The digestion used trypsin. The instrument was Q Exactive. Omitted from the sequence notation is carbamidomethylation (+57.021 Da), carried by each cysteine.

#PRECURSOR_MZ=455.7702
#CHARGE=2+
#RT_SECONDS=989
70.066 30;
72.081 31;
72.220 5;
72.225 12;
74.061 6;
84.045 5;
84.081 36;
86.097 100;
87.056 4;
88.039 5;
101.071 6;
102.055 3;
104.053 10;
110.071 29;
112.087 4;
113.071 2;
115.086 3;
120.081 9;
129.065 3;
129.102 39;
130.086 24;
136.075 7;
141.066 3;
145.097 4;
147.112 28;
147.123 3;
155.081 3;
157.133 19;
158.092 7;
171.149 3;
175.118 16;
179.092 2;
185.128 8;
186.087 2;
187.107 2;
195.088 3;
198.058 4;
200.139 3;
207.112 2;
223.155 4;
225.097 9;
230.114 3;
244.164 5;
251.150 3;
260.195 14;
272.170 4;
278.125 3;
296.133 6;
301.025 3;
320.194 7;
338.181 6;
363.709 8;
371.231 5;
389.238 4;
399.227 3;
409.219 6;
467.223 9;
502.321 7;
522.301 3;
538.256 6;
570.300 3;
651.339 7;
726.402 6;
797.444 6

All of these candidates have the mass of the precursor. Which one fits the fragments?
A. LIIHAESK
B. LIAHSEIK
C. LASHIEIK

C
Count of matched b and y ions: 3 for A, 7 for B and 13 for C.

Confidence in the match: secure, 99%
Explained peaks:
y(1) 147.11
y(2) 260.20
y(3) 389.24
y(4) 502.32
y(5)(2+) 320.19
y(6) 726.40
y(6)(2+) 363.71
y(7) 797.44
y(7)(2+) 399.23
b(2) 185.13
b(4) 409.22
b(5) 522.30
b(6) 651.34
y(1)-18 129.10
y(1)-17 130.09
y(3)-18 371.23
a(2) 157.13
a(3) 244.16
int HI-28 223.16
int SH 225.10
int HI 251.15
int ASH-18 278.13
int ASH 296.13
int SHI 338.18
int SHIE 467.22
imm. E-18 84.05
imm. K-17 84.08
imm. L/I 86.10
imm. E 102.06
imm. H 110.07